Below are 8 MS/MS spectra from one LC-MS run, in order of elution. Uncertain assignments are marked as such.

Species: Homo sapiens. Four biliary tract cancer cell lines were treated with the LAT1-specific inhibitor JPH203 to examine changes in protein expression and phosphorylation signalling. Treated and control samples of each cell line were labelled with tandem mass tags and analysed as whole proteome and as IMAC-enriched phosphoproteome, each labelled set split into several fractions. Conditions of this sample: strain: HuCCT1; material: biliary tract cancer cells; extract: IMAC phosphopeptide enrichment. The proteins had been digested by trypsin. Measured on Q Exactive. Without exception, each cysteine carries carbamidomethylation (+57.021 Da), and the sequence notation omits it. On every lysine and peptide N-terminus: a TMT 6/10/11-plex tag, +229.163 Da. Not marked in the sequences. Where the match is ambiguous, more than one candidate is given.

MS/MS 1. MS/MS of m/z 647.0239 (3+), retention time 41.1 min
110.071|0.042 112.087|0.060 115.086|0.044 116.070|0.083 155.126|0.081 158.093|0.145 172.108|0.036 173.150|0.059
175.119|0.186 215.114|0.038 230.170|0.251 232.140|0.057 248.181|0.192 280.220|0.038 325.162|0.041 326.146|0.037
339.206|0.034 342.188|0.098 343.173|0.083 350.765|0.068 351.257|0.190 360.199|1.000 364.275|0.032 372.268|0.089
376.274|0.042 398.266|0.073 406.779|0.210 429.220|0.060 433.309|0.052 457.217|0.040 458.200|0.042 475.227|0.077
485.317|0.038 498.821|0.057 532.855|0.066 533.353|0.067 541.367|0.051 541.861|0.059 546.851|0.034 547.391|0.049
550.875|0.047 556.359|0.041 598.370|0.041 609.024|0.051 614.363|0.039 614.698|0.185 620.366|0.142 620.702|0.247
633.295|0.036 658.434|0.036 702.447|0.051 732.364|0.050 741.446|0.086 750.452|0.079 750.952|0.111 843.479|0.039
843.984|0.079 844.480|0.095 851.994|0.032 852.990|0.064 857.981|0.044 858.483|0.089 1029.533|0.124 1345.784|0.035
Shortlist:
- KRSPSIVAS(+79.97)N(+0.98)QGR, 25%
- KRS(+79.97)PSIVASNQGR selected as M+1, 10%
Assigned peaks (top candidate): 360.199 y3 | 230.170 tag ion | 406.779 b3-H2O++ | 175.119 y1 | 158.093 y1-NH3 | 342.188 y3-H2O | 372.268 b2++ | 741.446 b10-H3PO4++ | 343.173 y3-NH3 | 475.227 y4 | 112.087 immonium R-NH3 | 498.821 b5-H2O++ | 232.140 y2 | 458.200 y4-NH3 | 457.217 y4-H2O | 614.363 prec-H3PO4+++ | 215.114 y2-NH3

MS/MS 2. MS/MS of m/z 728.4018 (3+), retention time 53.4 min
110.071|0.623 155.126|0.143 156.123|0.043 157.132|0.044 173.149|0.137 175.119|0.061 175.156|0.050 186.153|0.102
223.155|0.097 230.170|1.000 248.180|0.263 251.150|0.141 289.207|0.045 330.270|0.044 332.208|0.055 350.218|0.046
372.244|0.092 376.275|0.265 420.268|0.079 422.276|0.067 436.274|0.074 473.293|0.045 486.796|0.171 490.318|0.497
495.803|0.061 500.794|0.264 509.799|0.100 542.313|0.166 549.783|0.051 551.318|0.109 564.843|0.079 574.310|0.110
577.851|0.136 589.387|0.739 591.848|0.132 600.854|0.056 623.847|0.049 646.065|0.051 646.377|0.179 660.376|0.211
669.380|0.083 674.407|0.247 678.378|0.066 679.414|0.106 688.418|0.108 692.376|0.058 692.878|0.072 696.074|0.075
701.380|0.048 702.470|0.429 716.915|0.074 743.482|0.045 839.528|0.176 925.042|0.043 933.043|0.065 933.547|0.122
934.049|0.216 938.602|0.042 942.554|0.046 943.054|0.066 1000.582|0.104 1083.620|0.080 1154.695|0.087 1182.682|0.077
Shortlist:
- S(+79.97)KSQEM(+15.99)VHLVNK, 55%
- SKS(+79.97)QEM(+15.99)VHLVNK, 40%
Assigned peaks (top candidate): 230.170 tag ion | 589.387 y3 | 110.071 immonium H | 490.318 y2 | 702.470 y4 | 376.275 y1 | 500.794 b5-H3PO4++ | 839.528 y5 | 251.150 int HL | 574.310 b6-H3PO4++ | 1000.582 b5-H3PO4 | 223.155 int HL-CO | 372.244 b3-H3PO4++ | 420.268 y5++ | 436.274 b4-H3PO4++ | 692.878 b8-H3PO4++ 13C | 692.376 b8-H3PO4++ | 549.783 b5++ | 623.847 b7-H3PO4++ | 350.218 int VHL | 743.482 b3-H3PO4 | 473.293 y2-NH3 | 938.602 y6

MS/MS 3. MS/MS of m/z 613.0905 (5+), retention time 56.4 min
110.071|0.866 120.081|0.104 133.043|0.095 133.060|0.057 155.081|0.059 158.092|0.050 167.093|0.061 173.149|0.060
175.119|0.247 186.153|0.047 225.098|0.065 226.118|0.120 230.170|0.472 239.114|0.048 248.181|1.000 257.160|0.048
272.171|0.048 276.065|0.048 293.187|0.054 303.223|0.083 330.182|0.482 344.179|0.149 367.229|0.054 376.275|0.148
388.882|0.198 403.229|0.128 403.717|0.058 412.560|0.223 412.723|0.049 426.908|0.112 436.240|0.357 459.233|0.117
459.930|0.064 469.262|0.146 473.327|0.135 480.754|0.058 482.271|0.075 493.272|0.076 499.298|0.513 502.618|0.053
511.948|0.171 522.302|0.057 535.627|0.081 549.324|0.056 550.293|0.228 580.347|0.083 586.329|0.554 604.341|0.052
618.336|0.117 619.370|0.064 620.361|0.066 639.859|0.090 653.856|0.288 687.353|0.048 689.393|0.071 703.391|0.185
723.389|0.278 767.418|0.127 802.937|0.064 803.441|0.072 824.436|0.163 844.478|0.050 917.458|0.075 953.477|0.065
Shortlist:
- HRHSGGHFTAAVQAM(+15.99)DCETHSPQVR, 90%
Assigned peaks: 110.071 immonium H | 586.329 y5 | 499.298 y4 | 230.170 tag ion | 723.389 y6 | 175.119 y1 | 824.436 y7 | 120.081 immonium F | 133.043 immonium C(cam) | 917.458 b15++ | 482.271 y4-NH3 | 953.477 y8 | 403.717 y7-H2O++ | 367.229 b1 | 158.092 y1-NH3 | 412.723 y7++ | 257.160 y2-NH3

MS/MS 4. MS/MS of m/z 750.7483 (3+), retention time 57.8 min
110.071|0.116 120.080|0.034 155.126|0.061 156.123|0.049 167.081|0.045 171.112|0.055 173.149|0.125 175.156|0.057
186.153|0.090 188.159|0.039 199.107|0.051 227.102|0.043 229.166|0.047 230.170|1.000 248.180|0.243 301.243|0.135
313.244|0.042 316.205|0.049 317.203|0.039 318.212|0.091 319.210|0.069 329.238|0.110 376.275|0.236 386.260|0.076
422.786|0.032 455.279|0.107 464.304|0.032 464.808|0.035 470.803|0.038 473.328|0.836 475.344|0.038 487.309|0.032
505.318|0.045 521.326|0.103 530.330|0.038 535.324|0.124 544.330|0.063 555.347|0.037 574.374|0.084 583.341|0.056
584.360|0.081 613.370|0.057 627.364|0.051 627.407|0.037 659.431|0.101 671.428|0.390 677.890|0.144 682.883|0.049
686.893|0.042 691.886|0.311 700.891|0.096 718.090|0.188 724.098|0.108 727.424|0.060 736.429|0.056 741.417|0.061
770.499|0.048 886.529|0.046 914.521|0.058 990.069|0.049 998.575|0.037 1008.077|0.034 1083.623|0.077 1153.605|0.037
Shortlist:
- VGS(+79.97)QKEPSEVPTPK, 99%
Assigned peaks: 230.170 tag ion | 473.328 y2 | 671.428 y4 | 691.886 b9-H3PO4++ | 376.275 y1 | 718.090 prec-H3PO4+++ | 301.243 a1 | 535.324 b6-H3PO4++ | 329.238 b1 | 455.279 b3-H3PO4 | 574.374 y3 | 584.360 int KEP | 1083.623 y8 | 386.260 b2 | 741.417 b10-H3PO4++ | 583.341 b4-H3PO4 | 171.112 int PT-CO | 199.107 int PT | 627.364 b8-H3PO4++ | 770.499 y5 | 227.102 int EP | 470.803 b5-H3PO4++ | 487.309 int KE

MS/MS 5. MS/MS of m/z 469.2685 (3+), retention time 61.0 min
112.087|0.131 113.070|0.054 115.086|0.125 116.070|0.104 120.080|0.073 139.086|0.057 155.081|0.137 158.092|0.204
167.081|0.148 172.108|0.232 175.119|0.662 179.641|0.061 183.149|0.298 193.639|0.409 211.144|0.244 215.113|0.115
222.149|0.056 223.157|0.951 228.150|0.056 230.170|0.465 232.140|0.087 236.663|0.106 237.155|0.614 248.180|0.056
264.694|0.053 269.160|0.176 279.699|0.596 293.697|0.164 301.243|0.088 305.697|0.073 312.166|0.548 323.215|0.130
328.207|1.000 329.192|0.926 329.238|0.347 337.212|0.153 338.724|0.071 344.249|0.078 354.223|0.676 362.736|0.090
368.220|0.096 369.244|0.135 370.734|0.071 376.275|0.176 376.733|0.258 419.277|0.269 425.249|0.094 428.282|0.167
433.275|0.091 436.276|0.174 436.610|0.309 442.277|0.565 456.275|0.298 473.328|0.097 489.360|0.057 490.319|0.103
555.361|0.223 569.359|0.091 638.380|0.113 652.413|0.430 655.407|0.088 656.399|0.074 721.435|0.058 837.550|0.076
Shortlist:
- RSLS(+79.97)PILPGR selected as M+1, 99%
Assigned peaks: 328.207 b4-H3PO4++ | 329.192 y3 | 175.119 y1 | 237.155 b2++ | 442.277 y4 | 312.166 y3-NH3 | 230.170 tag ion | 652.413 y6 | 193.639 b1++ | 436.610 prec-H3PO4+++ 13C | 183.149 int PI-CO | 456.275 b2-NH3 | 376.733 b5-H3PO4++ | 211.144 int PI | 555.361 y5 | 158.092 y1-NH3 | 436.276 prec-H3PO4+++ | 293.697 b3++ | 155.081 int PG | 112.087 immonium R-NH3 | 215.113 y2-NH3 | 425.249 y4-NH3 | 569.359 b3-NH3 | 433.275 b6-H3PO4++ | 655.407 b4-H3PO4 | 232.140 y2 | 721.435 y7-H3PO4 | 228.150 b2-H2O++

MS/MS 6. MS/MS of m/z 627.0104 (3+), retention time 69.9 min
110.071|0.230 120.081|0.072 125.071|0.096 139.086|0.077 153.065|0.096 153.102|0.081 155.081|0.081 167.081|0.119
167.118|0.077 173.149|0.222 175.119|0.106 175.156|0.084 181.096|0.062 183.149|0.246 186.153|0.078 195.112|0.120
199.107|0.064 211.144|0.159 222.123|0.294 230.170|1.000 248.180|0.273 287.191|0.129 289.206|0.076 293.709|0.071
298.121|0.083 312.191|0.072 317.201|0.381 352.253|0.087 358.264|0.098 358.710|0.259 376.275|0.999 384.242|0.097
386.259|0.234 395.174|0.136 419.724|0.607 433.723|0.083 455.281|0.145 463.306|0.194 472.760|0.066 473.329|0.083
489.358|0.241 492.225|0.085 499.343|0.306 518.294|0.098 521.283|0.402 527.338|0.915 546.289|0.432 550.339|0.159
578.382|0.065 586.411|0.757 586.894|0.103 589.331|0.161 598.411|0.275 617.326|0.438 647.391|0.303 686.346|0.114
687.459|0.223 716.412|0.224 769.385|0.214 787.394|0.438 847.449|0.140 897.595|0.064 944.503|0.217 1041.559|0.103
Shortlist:
- GVCAST(+79.97)PPLTPIK, 75%
- GVCAS(+79.97)TPPLTPIK, 20%
Assigned peaks (top candidate): 230.170 tag ion | 376.275 y1 | 586.411 y3 | 787.394 b6-H3PO4 | 617.326 b4 | 546.289 b3 | 489.358 y2 | 386.259 b2 | 687.459 y4 | 589.331 a4 | 287.191 b1 | 686.346 b5-H2O | 518.294 a3 | 358.264 a2 | 312.191 int PLT | 293.709 y3++ | 897.595 y6

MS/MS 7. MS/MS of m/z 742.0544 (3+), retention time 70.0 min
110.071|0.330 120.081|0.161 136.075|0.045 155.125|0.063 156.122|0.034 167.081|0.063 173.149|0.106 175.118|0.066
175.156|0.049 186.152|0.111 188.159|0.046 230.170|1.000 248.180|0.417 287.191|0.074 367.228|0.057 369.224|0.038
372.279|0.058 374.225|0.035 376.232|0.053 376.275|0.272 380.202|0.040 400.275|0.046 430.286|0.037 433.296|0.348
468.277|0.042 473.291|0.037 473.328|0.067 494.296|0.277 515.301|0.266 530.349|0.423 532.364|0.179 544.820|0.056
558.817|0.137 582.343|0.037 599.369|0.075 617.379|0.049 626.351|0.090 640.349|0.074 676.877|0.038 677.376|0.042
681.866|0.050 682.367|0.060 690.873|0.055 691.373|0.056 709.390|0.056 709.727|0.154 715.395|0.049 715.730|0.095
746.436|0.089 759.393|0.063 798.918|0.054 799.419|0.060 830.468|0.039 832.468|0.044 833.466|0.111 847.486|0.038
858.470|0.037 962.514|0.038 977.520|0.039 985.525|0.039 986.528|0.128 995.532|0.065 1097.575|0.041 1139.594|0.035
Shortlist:
- GLDKDEYTFS(+79.97)PGK, 75%
- GLDKDEYT(+79.97)FSPGK, 25%
Assigned peaks (top candidate): 230.170 tag ion | 530.349 y3 | 433.296 y2 | 494.296 b5++ | 376.275 y1 | 515.301 b3 | 120.081 immonium F | 558.817 b6++ | 746.436 y5-H3PO4 | 599.369 y4-H3PO4 | 640.349 b7++ | 287.191 b1 | 799.419 b10-H3PO4++ 13C | 682.367 b8-H2O++ 13C | 372.279 a2 | 691.373 b8++ 13C | 709.390 prec-H3PO4+++ | 690.873 b8++ | 798.918 b10-H3PO4++ | 681.866 b8-H2O++ | 400.275 b2 | 136.075 immonium Y | 847.486 y6-H3PO4 | 1139.594 y8-H3PO4

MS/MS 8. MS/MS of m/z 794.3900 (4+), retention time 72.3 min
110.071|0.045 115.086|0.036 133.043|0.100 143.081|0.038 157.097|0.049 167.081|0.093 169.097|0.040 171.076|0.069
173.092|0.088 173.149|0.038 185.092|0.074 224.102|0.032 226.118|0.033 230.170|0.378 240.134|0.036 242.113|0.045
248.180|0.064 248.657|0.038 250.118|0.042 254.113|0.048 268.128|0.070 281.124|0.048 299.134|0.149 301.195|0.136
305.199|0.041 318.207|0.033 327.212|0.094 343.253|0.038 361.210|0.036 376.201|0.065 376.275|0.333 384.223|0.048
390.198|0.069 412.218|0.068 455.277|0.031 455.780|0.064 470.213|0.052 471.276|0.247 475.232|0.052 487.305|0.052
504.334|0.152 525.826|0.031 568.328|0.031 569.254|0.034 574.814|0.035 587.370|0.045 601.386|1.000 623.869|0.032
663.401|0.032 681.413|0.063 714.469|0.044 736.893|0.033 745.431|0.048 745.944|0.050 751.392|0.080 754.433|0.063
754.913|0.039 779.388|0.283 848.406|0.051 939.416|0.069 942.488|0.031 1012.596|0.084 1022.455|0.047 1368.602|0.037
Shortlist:
- ATS(+79.97)PLCTSTASMVSSSPSTPSNIPQK, 75%
- AT(+79.97)SPLCTSTASMVSSSPSTPSNIPQK, 15%
Assigned peaks (top candidate): 601.386 y3 | 230.170 tag ion | 376.275 y1 | 779.388 b5 | 471.276 b3-H3PO4 | 504.334 y2 | 299.134 int PSN | 301.195 y3++ | 133.043 immonium C(cam) | 167.081 int SP-H2O | 173.092 int TA | 1012.596 y7 | 751.392 a5 | 185.092 int SP | 939.416 b6 | 412.218 int PSNI | 681.413 b5-H3PO4 | 487.305 y2-NH3 | 157.097 int SP-CO | 281.124 int PSN-H2O | 1022.455 b7-H2O | 714.469 y4 | 1368.602 b11-H2O | 569.254 b3 | 226.118 int PQ | 568.328 b4-H3PO4 | 942.488 b7-H3PO4